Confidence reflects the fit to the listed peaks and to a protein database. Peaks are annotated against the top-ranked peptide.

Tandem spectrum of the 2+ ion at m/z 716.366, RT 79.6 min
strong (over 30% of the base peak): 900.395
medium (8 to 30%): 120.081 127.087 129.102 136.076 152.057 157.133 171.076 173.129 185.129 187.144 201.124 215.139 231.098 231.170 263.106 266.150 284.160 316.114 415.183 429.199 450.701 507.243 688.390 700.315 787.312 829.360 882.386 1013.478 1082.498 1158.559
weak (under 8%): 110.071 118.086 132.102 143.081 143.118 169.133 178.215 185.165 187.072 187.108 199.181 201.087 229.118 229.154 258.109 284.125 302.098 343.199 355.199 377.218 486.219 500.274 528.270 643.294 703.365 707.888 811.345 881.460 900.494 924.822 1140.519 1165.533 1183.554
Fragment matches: y1 at 118.086 | y2 at 231.170 | b2 at 185.129 | b4 at 429.199 | b5 at 528.270 | b6 at 643.294 | b7 at 700.315 | b8 at 829.360 | b9 at 900.395 | b10 at 1013.478 | b8-H2O at 811.345 | b9-H2O at 882.386 | b11-H2O at 1082.498 | b12-H2O at 1183.554 | a2 at 157.133 | a5 at 500.274 | internal-LS-CO at 173.129 | internal-GE at 187.072 | internal-TL-CO at 187.144 | internal-AE at 201.087 | internal-LS at 201.124 | internal-TL at 215.139 | internal-GEA at 258.109 | internal-DGE at 302.098 | internal-AED at 316.114 | internal-AEDV at 415.183
Likeliest peptide: IAEDVDGEALSTLV (very strong, 99%)
Mods: none | Calculated mass: 1430.7141 Da | Share of listed intensity explained: 53% | Protein: 60 kDa heat shock protein, mitochondrial (HSPD1, P10809) | Observed mass: 1430.717 Da | Order not fixed by the main ion series: I1-A2, E3-D4, S11-T12

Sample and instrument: Sample organism: Homo sapiens. Recorded for this sample: extract: HLA-I bound peptides (immunoprecipitation). The peptides were not produced by a protease digestion step. Instrument: Orbitrap Fusion Lumos (fragmentation by HCD).